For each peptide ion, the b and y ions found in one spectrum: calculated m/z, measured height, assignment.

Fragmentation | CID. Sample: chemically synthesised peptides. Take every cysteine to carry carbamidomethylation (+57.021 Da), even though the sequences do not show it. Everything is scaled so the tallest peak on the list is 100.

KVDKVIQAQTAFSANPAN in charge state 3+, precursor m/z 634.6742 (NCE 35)
801.436,100 <b15^2+> | 885.481,90 <b17^2+> | 301.151,9 <y3> | 744.414,8 <b14^2+> | 665.380,3 <b12^2+> |
849.962,2 <b16^2+> | 708.896,2 <b13^2+> | 573.263,2 <y6> | 505.803,2 <b9^2+> | 415.194,1 <y4> |
720.331,1 <y7> | 791.368,1 <y8> | 406.255,1 <b7^2+> | 556.327,1 <b10^2+> | 837.926,1 <y16^2+> |
683.445,1 <b6> | 892.416,1 <y9> | 570.361,1 <b5> | 342.226,1 <b6^2+> | 204.098,1 <y2> |
441.774,1 <b8^2+> | 486.231,1 <y5> | 1091.512,1 <y11> | 780.412,1 <y15^2+> | 1020.474,1 <y10> |
1010.599,1 <b9> | 471.293,1 <b4> | 882.541,1 <b8> | 343.198,1 <b3> | 228.171,1 <b2> |
1182.684,1 <b11> | 1219.570,1 <y12> | 1416.785,1 <b13> | 285.684,1 <b5^2+> | 1329.753,1 <b12>

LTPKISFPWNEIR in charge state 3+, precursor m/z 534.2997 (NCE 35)
693.880,100 <y11^2+> | 407.714,22 <y6^2+> | 215.139,10 <b2> | 787.471,5 <b7> | 481.248,4 <y7^2+> |
814.421,3 <y6> | 717.368,3 <y5> | 442.766,2 <b8^2+> | 288.203,2 <y2> | 417.246,2 <y3> |
744.404,2 <y12^2+> | 640.403,1 <b6> | 645.354,1 <y10^2+> | 657.348,1 <b11^2+> | 531.289,1 <y4> |
394.239,1 <b7^2+> | 592.827,1 <b10^2+> | 175.119,1 <y1> | 581.306,1 <y9^2+> | 713.890,1 <b12^2+> |
266.148,1 <y4^2+> | 553.371,1 <b5> | 440.287,1 <b4> | 312.192,1 <b3> | 884.524,1 <b8> |
359.188,1 <y5^2+> | 1070.603,1 <b9> | 277.189,1 <b5^2+> | 1161.605,1 <y9> | 1048.521,1 <y8> |
320.705,1 <b6^2+> | 961.489,1 <y7> | 209.126,1 <y3^2+> | 535.805,1 <b9^2+>

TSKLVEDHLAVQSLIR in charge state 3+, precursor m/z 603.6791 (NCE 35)
786.483,100 <y7> | 746.928,93 <y13^2+> | 547.796,74 <b10^2+> | 512.277,67 <b9^2+> | 576.330,65 <y10^2+> |
690.386,62 <y12^2+> | 715.446,54 <y6> | 455.735,53 <b8^2+> | 616.378,40 <y5> | 810.975,40 <y14^2+> |
661.359,31 <b12^2+> | 899.567,27 <y8> | 488.319,22 <y4> | 518.817,22 <y9^2+> | 529.334,21 <b5> |
658.377,16 <b6> | 430.266,15 <b4> | 773.404,15 <b7> | 640.852,14 <y11^2+> | 910.463,12 <b8> |
761.417,12 <b14^2+> | 704.875,12 <b13^2+> | 817.959,9 <b15^2+> | 450.287,7 <y8^2+> | 317.182,7 <b3> |
288.203,7 <y2> | 201.147,7 <y3^2+> | 401.287,6 <y3> | 358.227,5 <y6^2+> | 854.491,5 <y15^2+> |
175.119,3 <y1> | 189.087,3 <b2> | 387.206,2 <b7^2+> | 1023.547,2 <b9> | 308.692,2 <y5^2+> |
1193.652,2 <b11> | 1036.626,1 <y9> | 1094.584,1 <b10> | 1280.696,1 <y11> | 265.171,1 <b5^2+> |
1321.711,1 <b12> | 1151.653,1 <y10> | 1408.743,1 <b13>

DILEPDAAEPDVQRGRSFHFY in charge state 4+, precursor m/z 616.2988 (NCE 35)
996.472,100 <y17^2+> | 229.118,31 <b2> | 471.234,25 <y11^3+> | 471.245,25 <b4> | 754.873,18 <y12^2+> |
342.202,17 <b3> | 890.432,9 <y15^2+> | 819.395,9 <y13^2+> | 854.913,6 <y14^2+> | 947.945,5 <y16^2+> |
648.833,4 <y10^2+> | 503.585,3 <y12^3+> | 588.295,3 <b16^3+> | 599.299,2 <y9^2+> | 329.150,2 <y2> |
546.599,2 <y13^3+> | 712.015,2 <b19^3+> | 466.208,1 <y3> | 706.347,1 <y11^2+> | 954.441,1 <b9> |
825.399,1 <b8> | 535.270,1 <y8^2+> | 998.990,1 <b18^2+> | 568.298,1 <b5> | 683.325,1 <b6> |
432.891,1 <y10^3+> | 182.081,1 <y1> | 1060.993,1 <y18^2+> | 457.219,1 <y7^2+> | 913.432,1 <y7> |
350.658,1 <y5^2+> | 1067.519,1 <b19^2+> | 357.182,1 <y8^3+> | 307.142,1 <y4^2+> | 925.456,1 <b17^2+> |
286.142,1 <y6^3+> | 233.608,1 <y3^2+> | 305.149,1 <y7^3+> | 1069.533,1 <y8> | 1166.521,1 <b11> |
617.306,1 <b17^3+> | 1117.535,1 <y19^2+> | 1508.739,1 <y12> | 1197.591,1 <y9>

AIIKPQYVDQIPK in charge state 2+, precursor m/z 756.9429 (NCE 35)
1087.578,100 <y9> | 1269.720,35 <b11> | 608.340,23 <y10^2+> | 1028.578,19 <b9> | 244.166,15 <y2> |
664.882,14 <y11^2+> | 485.308,10 <y4> | 1215.673,6 <y10> | 544.293,6 <y9^2+> | 1156.636,6 <b10> |
913.551,5 <b8> | 600.335,4 <y5> | 298.213,4 <b3> | 862.467,3 <y7> | 814.482,3 <b7> |
699.404,2 <y6> | 1328.757,2 <y11> | 578.822,2 <b10^2+> | 523.360,2 <b5> | 651.419,2 <b6> |
990.525,2 <y8> | 357.250,2 <y3> | 426.307,1 <b4> | 635.364,1 <b11^2+> | 514.792,1 <b9^2+> |
721.424,1 <y12^2+> | 457.279,1 <b8^2+> | 407.745,1 <b7^2+> | 683.890,1 <b12^2+> | 1366.773,1 <b12> |
495.766,1 <y8^2+> | 326.213,1 <b6^2+> | 350.205,1 <y6^2+>

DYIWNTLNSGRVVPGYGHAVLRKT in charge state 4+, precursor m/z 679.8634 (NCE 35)
279.098,100 <b2> | 599.838,80 <y11^2+> | 392.182,76 <b3> | 604.339,54 <y17^3+> | 578.261,41 <b4> |
759.889,33 <b13^2+> | 808.415,31 <b14^2+> | 566.325,29 <y16^3+> | 660.820,17 <b11^2+> | 537.314,17 <y15^3+> |
710.354,12 <b12^2+> | 793.352,10 <b6> | 906.436,9 <b7> | 698.907,8 <y13^2+> | 649.372,6 <y12^2+> |
616.414,5 <y5> | 692.304,5 <b5> | 687.451,4 <y6> | 906.005,4 <y17^2+> | 400.228,4 <y11^3+> |
551.312,3 <y10^2+> | 701.013,3 <b19^3+> | 1020.479,3 <b8> | 518.307,2 <y14^3+> | 848.984,2 <y16^2+> |
522.801,2 <y9^2+> | 824.510,2 <y7> | 517.346,2 <y4> | 1107.510,2 <b9> | 881.532,2 <y8> |
1198.669,2 <y11> | 867.806,2 <y23^3+> | 206.143,2 <y5^3+> | 412.759,1 <y7^2+> | 823.764,1 <b22^3+> |
805.468,1 <y15^2+> | 918.457,1 <b16^2+> | 404.262,1 <y3> | 1013.071,1 <y19^2+> | 1015.498,1 <b18^2+> |
1164.532,1 <b10> | 1100.550,1 <b20^2+> | 466.273,1 <y13^3+> | 734.036,1 <b20^3+> | 1518.770,1 <b13> |
1101.616,1 <y10> | 1044.595,1 <y9> | 1070.093,1 <y20^2+> | 308.711,1 <y5^2+> | 248.160,1 <y2> |
433.251,1 <y12^3+> | 1419.702,1 <b12> | 1235.143,1 <b22^2+> | 259.176,1 <y4^2+> | 367.877,1 <y10^3+> |
1320.633,1 <b11>

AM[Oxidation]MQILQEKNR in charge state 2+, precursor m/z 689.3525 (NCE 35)
787.442,100 <y6> | 580.316,79 <y9^2+> | 674.358,68 <y5> | 900.526,63 <y7> | 546.299,43 <y4> |
417.257,35 <y3> | 1028.585,34 <y8> | 591.263,29 <b5> | 1159.625,25 <y9> | 653.834,24 <y10^2+> |
514.796,17 <y8^2+> | 961.448,16 <b8> | 289.162,15 <y2> | 478.179,13 <b4> | 704.347,10 <b6> |
1203.586,9 <b10> | 219.080,9 <b2> | 602.297,8 <b10^2+> | 1089.543,8 <b9> | 832.406,8 <b7> |
350.120,3 <b3> | 545.275,3 <b9^2+>

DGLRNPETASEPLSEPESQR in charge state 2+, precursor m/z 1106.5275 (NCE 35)
1049.014,100 <y19^2+> | 1042.516,16 <y9> | 616.305,11 <y5> | 1170.539,7 <b11> | 1171.559,6 <y10> |
1596.750,6 <b15> | 1430.676,4 <y13> | 1656.771,4 <y15> | 1041.496,4 <b10> | 782.379,3 <b7> |
390.210,2 <y3> | 556.284,2 <b5> | 1258.591,2 <y11> | 1822.845,2 <b17> | 1329.628,2 <y12> |
442.241,1 <b4> | 1770.814,1 <y16> | 832.380,1 <y7> | 1380.675,1 <b13> | 955.442,1 <b18^2+> |
963.961,1 <y17^2+> | 745.348,1 <y6> | 954.464,1 <b9> | 883.427,1 <b8> | 1467.707,1 <b14> |
945.464,1 <y8> | 885.911,1 <y16^2+> | 1267.591,1 <b12> | 521.252,1 <b10^2+> | 1559.718,1 <y14> |
653.337,1 <b6> | 1909.877,1 <b18> | 665.318,1 <y12^2+> | 780.363,1 <y14^2+> | 1019.472,1 <b19^2+> |
519.252,1 <y4> | 586.283,1 <y10^2+> | 847.405,1 <b16^2+> | 634.299,1 <b12^2+> | 734.357,1 <b14^2+> |
1693.803,1 <b16>